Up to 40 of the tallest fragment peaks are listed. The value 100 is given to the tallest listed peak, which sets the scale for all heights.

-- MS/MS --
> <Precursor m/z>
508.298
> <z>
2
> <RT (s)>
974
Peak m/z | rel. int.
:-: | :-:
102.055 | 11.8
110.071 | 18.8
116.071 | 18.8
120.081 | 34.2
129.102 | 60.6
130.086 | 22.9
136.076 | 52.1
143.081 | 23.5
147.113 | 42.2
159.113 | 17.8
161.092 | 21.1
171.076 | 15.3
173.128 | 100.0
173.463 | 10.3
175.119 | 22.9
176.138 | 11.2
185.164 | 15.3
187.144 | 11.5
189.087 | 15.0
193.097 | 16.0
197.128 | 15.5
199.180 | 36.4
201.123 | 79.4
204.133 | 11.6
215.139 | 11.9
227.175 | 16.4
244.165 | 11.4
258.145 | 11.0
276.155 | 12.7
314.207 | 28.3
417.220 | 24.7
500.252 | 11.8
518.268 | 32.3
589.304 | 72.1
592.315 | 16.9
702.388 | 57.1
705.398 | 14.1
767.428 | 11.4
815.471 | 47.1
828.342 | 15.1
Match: TVIIATGGAGR
Probability: 0.99
Also possible: -
PTMs: none | Elemental formula: C43H78N14O14 | Intensity explained: 49% | Precursor neutral mass: 1014.581 Da | Residues the ladder does not order: T1-V2, G7-G10
Identified fragments: {"173.128": "a2", "175.119": "y1", "199.180": "internal-II-CO", "201.123": "b2", "227.175": "internal-II", "314.207": "b3", "417.220": "y5", "500.252": "y6-H2O", "518.268": "y6", "589.304": "y7", "702.388": "y8", "815.471": "y9"}

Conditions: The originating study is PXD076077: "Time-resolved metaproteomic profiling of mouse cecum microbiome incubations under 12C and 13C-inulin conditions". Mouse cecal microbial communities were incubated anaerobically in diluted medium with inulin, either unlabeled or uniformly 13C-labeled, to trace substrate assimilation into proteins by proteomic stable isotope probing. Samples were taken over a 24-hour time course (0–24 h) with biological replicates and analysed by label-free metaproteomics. Proteolysis: trypsin. Precursors were fragmented using HCD; instrument: Orbitrap Fusion.